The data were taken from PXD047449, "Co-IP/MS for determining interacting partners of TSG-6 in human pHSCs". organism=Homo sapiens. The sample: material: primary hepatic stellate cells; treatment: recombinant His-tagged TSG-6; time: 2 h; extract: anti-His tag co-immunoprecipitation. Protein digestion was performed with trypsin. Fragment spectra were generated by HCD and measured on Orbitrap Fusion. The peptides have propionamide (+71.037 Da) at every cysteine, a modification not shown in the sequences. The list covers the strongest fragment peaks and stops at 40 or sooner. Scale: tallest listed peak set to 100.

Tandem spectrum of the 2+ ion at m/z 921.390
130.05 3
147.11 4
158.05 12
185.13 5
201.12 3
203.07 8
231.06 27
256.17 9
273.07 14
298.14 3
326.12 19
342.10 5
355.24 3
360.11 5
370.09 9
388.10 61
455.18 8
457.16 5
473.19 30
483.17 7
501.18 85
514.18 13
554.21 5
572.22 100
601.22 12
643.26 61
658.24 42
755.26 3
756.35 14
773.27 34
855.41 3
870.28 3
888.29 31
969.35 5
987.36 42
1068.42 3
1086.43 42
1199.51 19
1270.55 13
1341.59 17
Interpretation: M(+15.99)HTGEKPYQCSDCGK, low
Identified fragments: 147.11 = y1 | 1270.55 = y10 | 572.22 = b5 | 554.21 = b5-H2O